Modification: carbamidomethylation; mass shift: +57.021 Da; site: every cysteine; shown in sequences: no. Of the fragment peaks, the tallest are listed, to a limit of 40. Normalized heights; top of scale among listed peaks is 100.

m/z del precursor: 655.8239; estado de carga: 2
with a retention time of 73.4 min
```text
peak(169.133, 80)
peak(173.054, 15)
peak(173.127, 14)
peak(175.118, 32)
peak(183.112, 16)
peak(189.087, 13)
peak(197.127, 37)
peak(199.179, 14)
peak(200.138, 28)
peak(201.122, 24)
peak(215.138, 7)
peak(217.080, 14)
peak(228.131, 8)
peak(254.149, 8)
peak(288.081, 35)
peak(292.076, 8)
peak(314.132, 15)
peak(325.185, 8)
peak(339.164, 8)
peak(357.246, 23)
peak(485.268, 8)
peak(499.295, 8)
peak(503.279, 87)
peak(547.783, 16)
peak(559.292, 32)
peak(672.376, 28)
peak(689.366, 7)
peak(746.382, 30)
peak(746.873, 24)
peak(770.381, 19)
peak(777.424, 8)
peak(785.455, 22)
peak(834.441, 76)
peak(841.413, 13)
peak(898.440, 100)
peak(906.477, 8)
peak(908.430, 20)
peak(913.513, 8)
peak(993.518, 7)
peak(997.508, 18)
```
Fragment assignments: y1 (175.118), a2 (189.087), b2 (217.080), VGA internal (228.131), PVG internal (254.149), b3 (314.132), PVGA internal (325.185), y10^2+ (547.783), y6 (770.381), y7-64 (777.424), y8-64 (834.441), y7 (841.413), y8 (898.440), y9 (997.508)
Best match: TDPVGATVM(ox)FTR
Est. probability: 99%
Runners-up: none
Modifications: oxidation on M9
Calculated monoisotopic mass: 1309.6336 Da
Mass error: -0.3 ppm
Share of listed intensity explained: 37%
Cleavages seen: 6 of 11
Measured neutral mass: 1309.633 Da
Residues the ladder does not order: T1-D2, T7-T11

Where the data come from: Proteolytic enzyme: trypsin. MS used: Q Exactive.